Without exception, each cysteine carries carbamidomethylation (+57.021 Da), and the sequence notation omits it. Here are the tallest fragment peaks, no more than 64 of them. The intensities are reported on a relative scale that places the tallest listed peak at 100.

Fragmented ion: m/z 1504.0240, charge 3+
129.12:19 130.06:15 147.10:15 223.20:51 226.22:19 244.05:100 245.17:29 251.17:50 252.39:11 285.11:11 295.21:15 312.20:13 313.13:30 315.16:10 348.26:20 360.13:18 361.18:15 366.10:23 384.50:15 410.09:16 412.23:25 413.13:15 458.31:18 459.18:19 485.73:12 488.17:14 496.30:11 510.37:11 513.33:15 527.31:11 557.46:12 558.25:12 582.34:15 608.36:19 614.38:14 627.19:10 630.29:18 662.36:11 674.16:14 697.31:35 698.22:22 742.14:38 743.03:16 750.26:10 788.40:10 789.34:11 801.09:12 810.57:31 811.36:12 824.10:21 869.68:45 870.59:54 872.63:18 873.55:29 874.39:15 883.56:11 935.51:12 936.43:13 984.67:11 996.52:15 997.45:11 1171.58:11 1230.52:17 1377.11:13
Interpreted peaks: {"129.12": "y1-18", "147.10": "y1", "223.20": "a2", "226.22": "y2-18", "244.05": "y2", "251.17": "b2", "348.26": "b3-18", "366.10": "b3", "458.31": "y4", "557.46": "y5", "582.34": "b5", "697.31": "b6", "742.14": "b12^2", "810.57": "b7", "869.68": "y8", "984.67": "y9", "996.52": "b8", "997.45": "b8 13C", "1230.52": "b10"}
Likeliest peptide: HLDSEDLWYAHDYVPFDQGENFAFLGGTDWDPSQVTLPK
Confidence: 90%
Also possible: none
Intensity explained: 43% | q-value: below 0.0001 | Protein: Acyl-acyl-carrier protein desaturase DesA2 (desA2, I7GF12) | Species: Mycolicibacterium smegmatis | Measured neutral mass: 4509.050 Da

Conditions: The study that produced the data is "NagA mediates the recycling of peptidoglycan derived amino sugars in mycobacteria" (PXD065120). Taxon: Mycolicibacterium smegmatis. Sample conditions: material: whole cells; medium: Middlebrook 7H9; time: mid-exponential phase (OD600 0.8); genotype: wild type. Proteins were proteolysed with trypsin. The experiment used Orbitrap Fusion as its mass spectrometer. Fragment m/z values are accurate only to about 0.5.